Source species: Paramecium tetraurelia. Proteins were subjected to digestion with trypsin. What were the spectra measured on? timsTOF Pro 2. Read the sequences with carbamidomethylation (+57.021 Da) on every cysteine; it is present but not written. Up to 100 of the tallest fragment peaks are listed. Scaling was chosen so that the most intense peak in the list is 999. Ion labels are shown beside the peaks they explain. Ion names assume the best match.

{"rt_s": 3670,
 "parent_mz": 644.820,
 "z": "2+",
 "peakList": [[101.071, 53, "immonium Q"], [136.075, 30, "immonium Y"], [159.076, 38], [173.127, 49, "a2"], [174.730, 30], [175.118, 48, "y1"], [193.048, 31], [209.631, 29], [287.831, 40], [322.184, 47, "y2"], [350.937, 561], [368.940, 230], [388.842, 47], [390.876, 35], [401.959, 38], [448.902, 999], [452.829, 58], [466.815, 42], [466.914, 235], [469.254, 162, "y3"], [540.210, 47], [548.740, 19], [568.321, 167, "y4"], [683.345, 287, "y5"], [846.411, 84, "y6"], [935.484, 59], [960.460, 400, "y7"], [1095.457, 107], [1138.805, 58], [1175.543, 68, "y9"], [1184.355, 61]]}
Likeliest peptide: LSQNYDVFFR - firm
Modified residues: none
Matched intensity: 34%
Bonds covered: 8 of 9
Species: Paramecium tetraurelia
Order not fixed by the main ion series: S2-Q3